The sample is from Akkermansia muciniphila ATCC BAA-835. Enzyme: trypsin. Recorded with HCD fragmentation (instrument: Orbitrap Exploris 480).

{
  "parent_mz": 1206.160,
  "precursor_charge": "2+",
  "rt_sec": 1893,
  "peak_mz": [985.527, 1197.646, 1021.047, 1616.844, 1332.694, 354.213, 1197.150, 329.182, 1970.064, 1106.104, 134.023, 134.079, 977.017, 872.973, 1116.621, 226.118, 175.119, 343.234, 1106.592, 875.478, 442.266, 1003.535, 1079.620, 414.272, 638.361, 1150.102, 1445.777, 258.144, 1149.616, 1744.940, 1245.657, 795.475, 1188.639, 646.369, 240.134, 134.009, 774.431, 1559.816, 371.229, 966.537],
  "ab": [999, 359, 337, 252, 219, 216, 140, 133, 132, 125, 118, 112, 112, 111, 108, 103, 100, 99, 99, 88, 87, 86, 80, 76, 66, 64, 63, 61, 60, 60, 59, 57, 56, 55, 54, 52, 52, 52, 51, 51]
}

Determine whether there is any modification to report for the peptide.
Nope.

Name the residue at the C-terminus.
Arginine, written R.

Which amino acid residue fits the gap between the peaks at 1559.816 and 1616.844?
gap=57.028; residue=glycine (G); residue mass=57.021

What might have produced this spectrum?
{"LSGIAPQKGNISELQTQMNLIR": "confident"}

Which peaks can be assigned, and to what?
y1 (175.119); internal PQ (226.118); b3-18 (240.134); b3 (258.144); internal SGIA (329.182); a4 (343.234); internal PQK (354.213); b4 (371.229); a5 (414.272); b5 (442.266); internal PQKGNI (638.361); y5 (646.369); y6 (774.431); b8 (795.475); y15^2 (872.973); y7 (875.478); b10 (966.537); y17-17^2 (977.017); y17^2 (985.527); y8 (1003.535); y18^2 (1021.047); b11 (1079.620); y20^2 (1106.104); y9 (1116.621); y21^2 (1149.616); parent-18^2 (1197.150); parent-17^2 (1197.646); y10 (1245.657); y11 (1332.694); y12 (1445.777); y13 (1559.816); y14 (1616.844); y15 (1744.940); y17 (1970.064)